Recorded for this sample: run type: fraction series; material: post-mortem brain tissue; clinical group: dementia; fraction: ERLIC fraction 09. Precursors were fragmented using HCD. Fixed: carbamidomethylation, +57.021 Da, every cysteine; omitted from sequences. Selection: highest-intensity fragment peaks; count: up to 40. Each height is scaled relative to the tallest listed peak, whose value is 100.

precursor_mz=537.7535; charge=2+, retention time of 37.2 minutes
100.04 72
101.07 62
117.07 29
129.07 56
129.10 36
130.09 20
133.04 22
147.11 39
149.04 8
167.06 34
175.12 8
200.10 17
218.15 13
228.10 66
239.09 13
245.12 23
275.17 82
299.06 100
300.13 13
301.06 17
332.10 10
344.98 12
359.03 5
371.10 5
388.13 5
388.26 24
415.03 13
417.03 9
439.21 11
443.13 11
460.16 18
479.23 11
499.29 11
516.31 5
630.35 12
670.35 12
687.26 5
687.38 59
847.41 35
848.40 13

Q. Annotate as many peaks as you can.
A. y1 147.11; y2 218.15; y3 275.17; y4 388.26; y5 516.31; y6 630.35; y7 687.38; y8 847.41; b1 100.04; b2 228.10; b3 388.13; y1-H2O 129.10; y1-NH3 130.09; y5-NH3 499.29; y7-NH3 670.35; b3-NH3 371.10; a2 200.10; int(GA) 129.07; int(GNQ) 300.13; int(CGN) 332.10; int(QCGN) 460.16; Imm-Q 101.07; Imm-C(cam) 133.04

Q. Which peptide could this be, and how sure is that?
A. [Acetyl]-GQCGNQIGAK (prob. 99%)

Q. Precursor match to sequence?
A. Against the calculated m/z of 537.7535, the error is +0.1 ppm.

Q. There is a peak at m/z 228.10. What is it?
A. m/z 228.10: b2, the first 2 residues (GQ), charge 1+.

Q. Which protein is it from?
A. Tubulin beta-3 chain (TUBB3, Q13509), residues 10 to 19 (not unique: other genes encoding it, 8).